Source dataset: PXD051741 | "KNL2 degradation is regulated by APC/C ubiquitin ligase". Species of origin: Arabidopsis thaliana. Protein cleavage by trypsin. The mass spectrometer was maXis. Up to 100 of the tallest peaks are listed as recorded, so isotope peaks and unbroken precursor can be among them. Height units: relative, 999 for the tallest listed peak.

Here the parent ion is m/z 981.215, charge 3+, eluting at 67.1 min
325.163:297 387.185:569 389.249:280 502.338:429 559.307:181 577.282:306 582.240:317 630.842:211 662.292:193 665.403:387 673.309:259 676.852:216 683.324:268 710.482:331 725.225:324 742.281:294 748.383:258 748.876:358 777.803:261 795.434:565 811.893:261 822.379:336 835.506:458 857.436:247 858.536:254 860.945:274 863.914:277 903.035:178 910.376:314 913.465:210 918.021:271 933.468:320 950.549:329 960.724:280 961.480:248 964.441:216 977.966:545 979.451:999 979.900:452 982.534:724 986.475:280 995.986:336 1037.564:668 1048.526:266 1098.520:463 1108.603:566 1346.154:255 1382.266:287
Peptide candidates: {"VFTSSPITKALDVFTLLASDGIYITLR": "strong, 90%"}
Molecular formula: C137H221N31O40
Calculated mass: 2940.6212 Da
Share of listed intensity explained: 23%
Backbone bonds with an ion: 8 of 26
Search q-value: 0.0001
Identified fragments: y3 (389.249) | y4 (502.338) | y5 (665.403) | y7 (835.506) | y8 (950.549) | y9 (1037.564) | y10 (1108.603) | b12^2+ (630.842) | b15-H2O^2+ (795.434)